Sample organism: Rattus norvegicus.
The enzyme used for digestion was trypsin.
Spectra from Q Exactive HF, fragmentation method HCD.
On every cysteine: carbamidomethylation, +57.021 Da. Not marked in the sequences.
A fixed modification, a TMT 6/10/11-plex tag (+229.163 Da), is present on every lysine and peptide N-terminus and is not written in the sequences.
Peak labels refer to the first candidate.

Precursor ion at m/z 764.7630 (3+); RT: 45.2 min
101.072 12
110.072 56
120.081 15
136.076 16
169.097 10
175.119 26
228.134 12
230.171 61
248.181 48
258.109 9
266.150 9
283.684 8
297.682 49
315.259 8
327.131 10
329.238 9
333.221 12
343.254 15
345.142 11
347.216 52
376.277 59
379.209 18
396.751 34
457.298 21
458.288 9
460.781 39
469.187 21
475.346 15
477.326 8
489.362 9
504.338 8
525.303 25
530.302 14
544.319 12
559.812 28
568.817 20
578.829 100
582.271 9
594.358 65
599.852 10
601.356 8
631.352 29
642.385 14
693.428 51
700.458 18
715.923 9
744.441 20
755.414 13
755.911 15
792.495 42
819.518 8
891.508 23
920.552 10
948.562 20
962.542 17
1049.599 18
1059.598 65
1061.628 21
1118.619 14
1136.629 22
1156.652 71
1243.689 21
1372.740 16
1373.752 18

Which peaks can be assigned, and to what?
imm(Q) at 101.072 | imm(H) at 110.072 | imm(F) at 120.081 | internal PA at 169.097 | y1 at 175.119 | internal VQ at 228.134 | cleaved tag at 230.171 | internal QE at 258.109 | internal PPA at 266.150 | b3^2 at 297.682 | internal QES-18 at 327.131 | b1 at 329.238 | internal QES at 345.142 | b4^2 at 347.216 | b5^2 at 396.751 | b2 at 457.298 | b6^2 at 460.781 | b7^2 at 525.303 | y10^2 at 530.302 | y5 at 544.319 | b8-18^2 at 559.812 | b8^2 at 568.817 | y11^2 at 578.829 | b3 at 594.358 | y6 at 631.352 | b4 at 693.428 | y7 at 744.441 | b5 at 792.495 | y8 at 891.508 | b6 at 920.552 | y9 at 962.542 | b7 at 1049.599 | y10 at 1059.598 | b8-18 at 1118.619 | b8 at 1136.629 | y11 at 1156.652 | y12 at 1243.689

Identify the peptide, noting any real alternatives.
1. VQHVVQESPPAFLSGLAQR (0.99)

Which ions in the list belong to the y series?
y1, y5, y6, y7, y8, y9, y10, y11 and y12.

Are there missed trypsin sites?
No, none.